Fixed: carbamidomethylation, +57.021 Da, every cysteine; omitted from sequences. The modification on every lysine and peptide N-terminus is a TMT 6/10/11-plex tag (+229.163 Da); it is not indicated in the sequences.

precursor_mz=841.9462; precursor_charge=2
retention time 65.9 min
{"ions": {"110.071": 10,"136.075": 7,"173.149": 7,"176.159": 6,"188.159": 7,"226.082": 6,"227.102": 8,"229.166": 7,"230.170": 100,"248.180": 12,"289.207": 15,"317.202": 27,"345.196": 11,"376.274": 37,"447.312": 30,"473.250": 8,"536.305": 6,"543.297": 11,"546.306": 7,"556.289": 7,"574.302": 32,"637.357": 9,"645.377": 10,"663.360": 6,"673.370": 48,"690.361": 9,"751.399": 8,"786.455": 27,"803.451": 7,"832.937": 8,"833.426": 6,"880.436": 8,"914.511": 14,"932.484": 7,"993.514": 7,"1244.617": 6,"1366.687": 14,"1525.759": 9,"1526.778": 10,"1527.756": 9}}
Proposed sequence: SPEFLENTCK
Confidence: 99%
Other candidates: none in contention
Monoisotopic mass: 1681.8751 Da; Error: +1.6 ppm; Bond coverage: 8 of 9; Species: Bos taurus; Observed mass: 1681.878 Da; Residues whose order the peaks leave open: P2-E3
Marked peaks: 230.17 (tag ion), 289.21 (a1), 317.20 (b1), 376.27 (y1), 536.31 (y2), 543.30 (b3), 637.36 (y3), 690.36 (b4), 751.40 (y4), 803.45 (b5), 832.94 (p-H2O(2+)), 833.43 (p-NH3(2+)), 880.44 (y5), 932.48 (b6), 993.51 (y6), 1366.69 (y9)

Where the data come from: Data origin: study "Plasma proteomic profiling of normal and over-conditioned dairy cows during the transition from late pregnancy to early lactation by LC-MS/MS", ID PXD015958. Sample species: Bos taurus. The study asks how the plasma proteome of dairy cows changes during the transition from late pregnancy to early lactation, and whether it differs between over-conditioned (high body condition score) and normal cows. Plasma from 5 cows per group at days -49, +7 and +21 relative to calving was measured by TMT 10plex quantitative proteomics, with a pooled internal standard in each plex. Conditions of this sample: strain: Holstein; material: blood plasma. Digestion of the proteins employed trypsin. Measurements were performed with Q Exactive Plus as the instrument.